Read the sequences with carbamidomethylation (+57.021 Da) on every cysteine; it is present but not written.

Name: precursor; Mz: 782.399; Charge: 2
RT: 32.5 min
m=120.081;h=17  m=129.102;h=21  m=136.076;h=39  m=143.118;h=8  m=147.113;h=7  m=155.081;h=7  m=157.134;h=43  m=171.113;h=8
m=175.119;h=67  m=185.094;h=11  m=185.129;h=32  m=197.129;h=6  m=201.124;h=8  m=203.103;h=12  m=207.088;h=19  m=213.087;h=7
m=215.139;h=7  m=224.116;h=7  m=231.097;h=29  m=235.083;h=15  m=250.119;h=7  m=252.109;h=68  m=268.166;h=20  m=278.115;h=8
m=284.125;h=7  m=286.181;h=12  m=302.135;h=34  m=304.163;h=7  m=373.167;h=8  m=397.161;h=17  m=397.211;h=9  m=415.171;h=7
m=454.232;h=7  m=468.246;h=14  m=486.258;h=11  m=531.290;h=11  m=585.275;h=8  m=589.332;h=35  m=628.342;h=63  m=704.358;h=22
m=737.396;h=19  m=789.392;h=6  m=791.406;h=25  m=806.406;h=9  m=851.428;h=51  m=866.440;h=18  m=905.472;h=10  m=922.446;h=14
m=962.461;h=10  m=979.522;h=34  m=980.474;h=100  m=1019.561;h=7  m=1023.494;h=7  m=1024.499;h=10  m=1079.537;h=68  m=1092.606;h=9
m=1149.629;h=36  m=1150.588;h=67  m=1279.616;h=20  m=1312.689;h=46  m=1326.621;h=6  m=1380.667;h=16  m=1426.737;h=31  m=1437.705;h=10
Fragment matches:
  120.081 imm F
  136.076 imm Y
  175.119 y1
  224.116 a2
  235.083 b2-NH3
  252.109 b2
  397.161 b3-H2O
  415.171 b3
  585.275 b5
  737.396 y6
  866.440 y7
  979.522 y8
  1092.606 y9
  1149.629 y10
  1312.689 y11
  1426.737 y12
What it could be:
- HNYGILESFTVQR (99%)
PTMs: none
Elemental formula: C70H106N20O21
Monoisotopic mass: 1562.7841 Da
Matched intensity: 32%
Observed mass: 1562.783 Da
Residues the ladder does not order: S8-Q12

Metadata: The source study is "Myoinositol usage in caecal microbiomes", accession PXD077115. The sample under study is from Gallus gallus. Sample conditions: material: enrichment culture cell pellet from caecal digesta; treatment: 13C-labelled myo-inositol, 1 mM; dose: 1 mM; time: 8 hour incubation; medium: anaerobic minimal medium, 39 °C. The digestion used trypsin. The mass spectrometer used was Q Exactive HF, with HCD as the fragmentation method.